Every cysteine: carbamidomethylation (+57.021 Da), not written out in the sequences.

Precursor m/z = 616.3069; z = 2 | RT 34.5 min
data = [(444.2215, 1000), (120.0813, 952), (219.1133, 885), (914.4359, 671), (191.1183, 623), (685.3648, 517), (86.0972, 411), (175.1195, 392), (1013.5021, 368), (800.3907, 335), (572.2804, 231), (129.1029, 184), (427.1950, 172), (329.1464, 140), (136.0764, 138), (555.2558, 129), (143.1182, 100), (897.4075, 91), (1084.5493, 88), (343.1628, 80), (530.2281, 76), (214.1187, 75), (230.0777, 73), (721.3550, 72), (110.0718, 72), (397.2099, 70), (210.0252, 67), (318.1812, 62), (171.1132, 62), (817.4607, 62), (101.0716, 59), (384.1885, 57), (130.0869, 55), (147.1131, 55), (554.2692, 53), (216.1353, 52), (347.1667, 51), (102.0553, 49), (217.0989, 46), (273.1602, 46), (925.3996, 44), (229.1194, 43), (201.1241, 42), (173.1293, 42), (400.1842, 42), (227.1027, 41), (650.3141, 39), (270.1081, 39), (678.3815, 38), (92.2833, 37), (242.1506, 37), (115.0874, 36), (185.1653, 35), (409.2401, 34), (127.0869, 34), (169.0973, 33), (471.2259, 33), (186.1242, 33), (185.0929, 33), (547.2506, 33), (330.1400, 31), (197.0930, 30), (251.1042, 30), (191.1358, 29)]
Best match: FAVNDLQPGDR (prob. 99%)
Molecular formula: C53H82N16O18
Monoisotopic mass: 1230.5993 Da
Precursor mass error: -0.0 ppm
Bond coverage: 9 of 10
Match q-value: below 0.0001
Protein: Carrier domain-containing protein (FUG_LOCUS428818, A0A2H3G409)
Taxon: Gibberella zeae
Interpreted peaks:
* 86.0972 = L/I immonium
* 101.0716 = Q immonium
* 120.0813 = F immonium
* 143.1182 = internal-AV-CO
* 171.1132 = internal-AV
* 175.1195 = y(1)
* 186.1242 = internal-VN-CO
* 191.1183 = a(2)
* 201.1241 = internal-DL-CO
* 214.1187 = internal-VN
* 219.1133 = b(2)
* 229.1194 = internal-DL
* 230.0777 = internal-ND
* 242.1506 = internal-LQ
* 270.1081 = internal-PGD
* 318.1812 = b(3)
* 329.1464 = internal-VND
* 330.1400 = y(3)-NH3
* 343.1628 = internal-NDL
* 347.1667 = y(3)
* 400.1842 = internal-AVND
* 427.1950 = y(4)-NH3
* 444.2215 = y(4)
* 530.2281 = b(5)-NH3
* 547.2506 = b(5)
* 554.2692 = y(5)-H2O
* 555.2558 = y(5)-NH3
* 572.2804 = y(5)
* 685.3648 = y(6)
* 800.3907 = y(7)
* 897.4075 = y(8)-NH3
* 914.4359 = y(8)
* 1013.5021 = y(9)
* 1084.5493 = y(10)

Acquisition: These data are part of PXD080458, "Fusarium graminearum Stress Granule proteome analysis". The sample material stems from Fusarium graminearum. Peptides were produced with trypsin as the protease. Which instrument? Q Exactive.